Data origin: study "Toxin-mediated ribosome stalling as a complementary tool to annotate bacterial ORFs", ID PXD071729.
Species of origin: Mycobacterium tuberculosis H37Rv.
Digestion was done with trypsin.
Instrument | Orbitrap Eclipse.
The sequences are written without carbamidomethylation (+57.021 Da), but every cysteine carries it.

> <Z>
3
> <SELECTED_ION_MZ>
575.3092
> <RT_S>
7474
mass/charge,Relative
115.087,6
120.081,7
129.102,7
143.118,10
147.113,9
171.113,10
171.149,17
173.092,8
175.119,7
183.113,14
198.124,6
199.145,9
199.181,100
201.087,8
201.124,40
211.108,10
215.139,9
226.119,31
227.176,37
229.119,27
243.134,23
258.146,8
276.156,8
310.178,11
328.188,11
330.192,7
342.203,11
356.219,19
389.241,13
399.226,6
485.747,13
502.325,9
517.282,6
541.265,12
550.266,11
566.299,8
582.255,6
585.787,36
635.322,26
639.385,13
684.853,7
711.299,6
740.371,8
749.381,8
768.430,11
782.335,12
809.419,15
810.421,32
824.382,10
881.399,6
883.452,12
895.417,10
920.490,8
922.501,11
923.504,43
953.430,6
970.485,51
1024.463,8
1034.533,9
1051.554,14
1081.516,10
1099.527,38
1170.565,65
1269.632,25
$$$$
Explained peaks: y1 +K = 147.11, y2 +E = 276.16, y3 +L = 389.24, y4 +L = 502.33, y5 +H = 639.39, y6 +E = 768.43, y7 +D = 883.45, y8 +S = 970.49, y8++ = 485.75, y9 +E = 1099.53, y9++ = 550.27, y10 +A = 1170.57, y10++ = 585.79, y11 +V = 1269.63, y11++ = 635.32, y12++ +V = 684.85, y13++ +E = 749.38, b2 +LL = 227.18, b3 +E = 356.22, y1-H2O = 129.10, y2-H2O = 258.15, y9-H2O = 1081.52, y9-H2O++ = 541.27, y13-H2O++ = 740.37, a2 = 199.18, internal VA-CO = 143.12, internal VA = 171.11, internal VV-CO = 171.15, internal AE-CO = 173.09, internal VV = 199.15, internal AE = 201.09, internal EV-CO = 201.12, internal EV-H2O = 211.11, internal LE-CO = 215.14, internal EV = 229.12, internal LE = 243.13, internal EVV-H2O = 310.18, internal EVV = 328.19, internal LEV = 342.20, internal EVVA = 399.23
Assignment: LLEVVAESDEHLLEK
Estimated probability: 99%
PTMs: none | Matched intensity: 73% | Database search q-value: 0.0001 | Protein's organism: Mycobacterium tuberculosis | Stretches of unproven order: none